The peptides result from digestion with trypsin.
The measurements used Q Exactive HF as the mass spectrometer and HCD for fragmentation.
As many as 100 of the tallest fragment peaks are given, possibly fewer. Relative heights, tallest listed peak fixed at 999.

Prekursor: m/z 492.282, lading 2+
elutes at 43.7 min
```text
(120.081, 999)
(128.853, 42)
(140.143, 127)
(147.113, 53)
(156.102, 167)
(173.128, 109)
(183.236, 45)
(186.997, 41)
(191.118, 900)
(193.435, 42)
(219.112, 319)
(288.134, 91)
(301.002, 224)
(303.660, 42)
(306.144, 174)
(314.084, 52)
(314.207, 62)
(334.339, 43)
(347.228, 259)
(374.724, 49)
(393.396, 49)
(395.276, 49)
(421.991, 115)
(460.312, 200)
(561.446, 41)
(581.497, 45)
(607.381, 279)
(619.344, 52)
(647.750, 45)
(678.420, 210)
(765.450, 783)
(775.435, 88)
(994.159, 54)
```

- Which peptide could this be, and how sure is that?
  AFSAFLK[Lactyl]K [85%]; or AFSAFLKK[Lactyl] [5%]
These differ only in where the modification sits.

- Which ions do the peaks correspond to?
  y1 +K (147.113), y2 +K[Lactyl] (347.228), y3 +L (460.312), y4 +F (607.381), y5 +A (678.420), y6 +S (765.450), b2 +AF (219.112), b3 +S (306.144), b3-H2O (288.134), a2 (191.118), internal LK[Lactyl] (314.207), Imm-F (120.081)

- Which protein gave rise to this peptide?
  40S ribosomal protein S19 (LOC113210823, A0A6J1T282, Frankliniella occidentalis), residues 17 to 24 (shared; other genes: 1).

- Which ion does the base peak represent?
  The ion at m/z 120.081 is Imm-F, corresponding to the immonium ion of phenylalanine.